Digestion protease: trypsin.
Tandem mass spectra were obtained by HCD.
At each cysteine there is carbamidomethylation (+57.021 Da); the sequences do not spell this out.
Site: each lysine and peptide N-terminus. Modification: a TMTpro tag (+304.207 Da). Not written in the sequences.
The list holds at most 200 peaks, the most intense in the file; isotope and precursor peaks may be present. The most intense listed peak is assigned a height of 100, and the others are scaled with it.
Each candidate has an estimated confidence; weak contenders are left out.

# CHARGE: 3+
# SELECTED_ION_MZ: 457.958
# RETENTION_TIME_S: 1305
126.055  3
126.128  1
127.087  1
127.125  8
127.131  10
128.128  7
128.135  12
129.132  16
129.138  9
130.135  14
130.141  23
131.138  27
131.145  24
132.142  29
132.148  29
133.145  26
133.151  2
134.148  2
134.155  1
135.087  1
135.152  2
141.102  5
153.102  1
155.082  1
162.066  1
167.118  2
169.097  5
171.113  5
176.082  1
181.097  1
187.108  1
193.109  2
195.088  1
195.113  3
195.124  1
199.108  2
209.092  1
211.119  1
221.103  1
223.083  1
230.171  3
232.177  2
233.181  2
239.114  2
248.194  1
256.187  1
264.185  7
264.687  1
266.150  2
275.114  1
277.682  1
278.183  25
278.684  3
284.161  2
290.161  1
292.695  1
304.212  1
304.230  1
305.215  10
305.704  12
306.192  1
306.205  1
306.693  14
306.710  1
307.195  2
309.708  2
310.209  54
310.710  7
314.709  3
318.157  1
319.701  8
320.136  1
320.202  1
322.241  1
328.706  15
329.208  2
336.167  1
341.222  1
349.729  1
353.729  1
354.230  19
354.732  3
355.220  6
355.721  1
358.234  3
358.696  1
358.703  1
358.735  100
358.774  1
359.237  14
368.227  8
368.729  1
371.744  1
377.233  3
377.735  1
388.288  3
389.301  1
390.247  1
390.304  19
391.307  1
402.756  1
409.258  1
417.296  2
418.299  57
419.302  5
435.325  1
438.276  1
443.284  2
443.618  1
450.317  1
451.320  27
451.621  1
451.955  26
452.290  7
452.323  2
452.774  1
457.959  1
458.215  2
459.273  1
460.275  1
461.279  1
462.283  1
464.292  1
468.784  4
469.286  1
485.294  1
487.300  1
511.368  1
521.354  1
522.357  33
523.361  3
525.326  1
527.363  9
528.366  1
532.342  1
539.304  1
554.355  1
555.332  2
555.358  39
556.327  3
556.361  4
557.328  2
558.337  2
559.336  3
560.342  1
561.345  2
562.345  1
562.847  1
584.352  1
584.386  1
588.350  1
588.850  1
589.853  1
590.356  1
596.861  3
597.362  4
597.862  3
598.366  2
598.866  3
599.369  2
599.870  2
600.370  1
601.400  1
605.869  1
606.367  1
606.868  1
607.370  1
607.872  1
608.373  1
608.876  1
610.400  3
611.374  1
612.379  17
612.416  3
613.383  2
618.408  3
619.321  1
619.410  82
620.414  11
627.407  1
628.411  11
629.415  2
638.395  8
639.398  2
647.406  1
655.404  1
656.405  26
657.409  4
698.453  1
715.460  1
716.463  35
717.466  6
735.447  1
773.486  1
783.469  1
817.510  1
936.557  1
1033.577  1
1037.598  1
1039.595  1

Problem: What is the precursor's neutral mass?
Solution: 1370.852 Da [(m/z − 1.00728) × 3].

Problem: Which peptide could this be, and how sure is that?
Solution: {"IHTPPAK": "99%"}

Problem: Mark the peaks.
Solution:
358.735  y4 2+
619.410  y3
418.299  b1
310.209  y3 2+
555.358  b2
716.463  y4
522.357  y2
132.142  reporter ion
132.148  reporter ion
451.320  y1
131.138  reporter ion
133.145  reporter ion
656.405  b3
451.955  precursor-H2O 3+
278.183  b2 2+
131.145  reporter ion
130.141  reporter ion
390.304  a1
129.132  reporter ion
328.706  b3 2+
359.237  y4 2+ M+1
130.135  reporter ion
128.135  reporter ion
628.411  a3
620.414  y3 M+1
305.215  cleaved tag
127.131  reporter ion
129.138  reporter ion
527.363  a2
319.701  b3-H2O 2+
127.125  reporter ion
638.395  b3-H2O
368.227  b4-H2O 2+
452.290  precursor-H2O 3+ M+1
128.128  reporter ion
310.710  y3 2+ M+1
717.466  y4 M+1
141.102  int(PA-CO)
171.113  int(TP-CO)
419.302  b1 M+1
169.097  int(PA)
556.361  b2 M+1
468.784  y6-H2O 2+
657.409  b3 M+1
523.361  y2 M+1
377.233  b4 2+
195.113  int(PP)
278.684  b2 2+ M+1
135.152  reporter ion
167.118  int(PP-CO)
239.114  int(HT)
199.108  int(TP)
134.148  reporter ion
266.150  int(PPA)
629.415  a3 M+1
133.151  reporter ion
329.208  b3 2+ M+1
639.398  b3-H2O M+1
320.202  b3-H2O 2+ M+1
368.729  b4-H2O 2+ M+1
391.307  a1 M+1
817.510  y5
601.400  y3-H2O
461.279  b6 2+
134.155  reporter ion
336.167  int(HTP)
469.286  y6-H2O 2+ M+1
528.366  a2 M+1
457.959  precursor 3+
698.453  y4-H2O
181.097  int(TP-H2O)
126.128  reporter ion
377.735  b4 2+ M+1
409.258  y5 2+
318.157  int(HTP-H2O)
221.103  int(HT-H2O)
936.557  y6-H2O
211.119  int(HT-CO)
735.447  b4-H2O

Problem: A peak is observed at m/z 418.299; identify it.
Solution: The ion b1 accounts for m/z 418.299: the first residue (I), charge 1+.